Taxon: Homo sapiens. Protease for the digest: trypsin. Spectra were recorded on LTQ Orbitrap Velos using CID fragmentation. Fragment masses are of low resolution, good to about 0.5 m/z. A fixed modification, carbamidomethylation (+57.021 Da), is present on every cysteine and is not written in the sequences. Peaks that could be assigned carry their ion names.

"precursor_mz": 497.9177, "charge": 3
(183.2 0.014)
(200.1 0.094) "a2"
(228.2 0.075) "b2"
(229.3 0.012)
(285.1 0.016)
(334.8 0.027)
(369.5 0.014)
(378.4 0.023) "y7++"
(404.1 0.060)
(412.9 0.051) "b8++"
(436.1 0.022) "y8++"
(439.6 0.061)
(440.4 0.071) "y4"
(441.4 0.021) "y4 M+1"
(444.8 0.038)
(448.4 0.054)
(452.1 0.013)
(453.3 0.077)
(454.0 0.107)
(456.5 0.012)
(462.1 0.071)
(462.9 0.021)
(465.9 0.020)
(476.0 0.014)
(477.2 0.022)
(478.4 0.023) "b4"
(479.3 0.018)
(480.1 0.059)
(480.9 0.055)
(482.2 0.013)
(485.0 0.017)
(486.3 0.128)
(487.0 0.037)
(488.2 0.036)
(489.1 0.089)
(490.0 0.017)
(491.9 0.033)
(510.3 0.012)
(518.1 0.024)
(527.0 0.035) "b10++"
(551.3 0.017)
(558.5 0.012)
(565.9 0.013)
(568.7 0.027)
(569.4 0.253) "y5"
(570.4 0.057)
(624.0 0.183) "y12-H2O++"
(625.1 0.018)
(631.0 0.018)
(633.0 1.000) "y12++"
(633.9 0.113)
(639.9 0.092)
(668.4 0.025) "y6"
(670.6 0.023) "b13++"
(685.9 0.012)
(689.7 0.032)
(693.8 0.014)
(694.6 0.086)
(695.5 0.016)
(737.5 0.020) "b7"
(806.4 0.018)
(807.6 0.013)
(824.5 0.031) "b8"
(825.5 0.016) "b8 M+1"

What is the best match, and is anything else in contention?
NIIHGSDSVESAEK[Label:13C(6)]
Confidence: almost certain, 99%

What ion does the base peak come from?
The signal at m/z 633.0 corresponds to y12++, namely the last 12 residues (IHGSDSVESAEK), charge 2+.

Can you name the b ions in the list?
b2, b4, b7, b8, b10 and b13.